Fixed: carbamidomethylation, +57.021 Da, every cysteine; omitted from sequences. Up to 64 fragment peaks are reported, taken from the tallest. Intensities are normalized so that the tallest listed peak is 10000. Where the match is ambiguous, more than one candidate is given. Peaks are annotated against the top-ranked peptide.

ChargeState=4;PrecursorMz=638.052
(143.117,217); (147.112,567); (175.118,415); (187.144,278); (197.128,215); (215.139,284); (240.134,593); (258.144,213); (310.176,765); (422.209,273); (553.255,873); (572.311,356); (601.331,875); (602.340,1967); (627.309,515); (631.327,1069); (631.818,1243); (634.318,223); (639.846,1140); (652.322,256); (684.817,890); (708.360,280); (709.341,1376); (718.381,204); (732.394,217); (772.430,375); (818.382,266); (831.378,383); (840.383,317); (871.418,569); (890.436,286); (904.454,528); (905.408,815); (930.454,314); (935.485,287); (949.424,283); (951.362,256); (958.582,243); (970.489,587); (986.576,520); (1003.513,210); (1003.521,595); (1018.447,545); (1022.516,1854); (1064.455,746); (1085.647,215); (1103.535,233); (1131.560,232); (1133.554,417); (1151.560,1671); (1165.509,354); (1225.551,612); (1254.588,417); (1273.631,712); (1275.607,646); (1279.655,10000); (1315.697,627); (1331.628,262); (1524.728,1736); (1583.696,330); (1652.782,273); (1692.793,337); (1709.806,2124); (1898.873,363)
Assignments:
y1 175.118
y6 718.381
y6³⁺ 240.134
y8 890.436
y13 1524.728
y14 1652.782
y15 1709.806
y17²⁺ 949.424
b4 422.209
b5 553.255
b6 652.322
b7 709.341
b8 840.383
y5-NH3 572.311
y14-NH3²⁺ 818.382
y15-NH3 1692.793
b6-H2O 634.318
immonium K(ac) 143.117
Best match: HQGVMVGMGQK(ac)DSYVGDEAQSKR (confidence 30%)

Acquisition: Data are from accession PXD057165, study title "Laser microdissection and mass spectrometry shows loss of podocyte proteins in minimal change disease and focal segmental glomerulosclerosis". Source species: Homo sapiens. Sample details: material: kidney glomeruli (laser-microdissected, FFPE biopsy); clinical group: membranous nephropathy. Proteins were proteolysed with trypsin. Instrument | Q Exactive.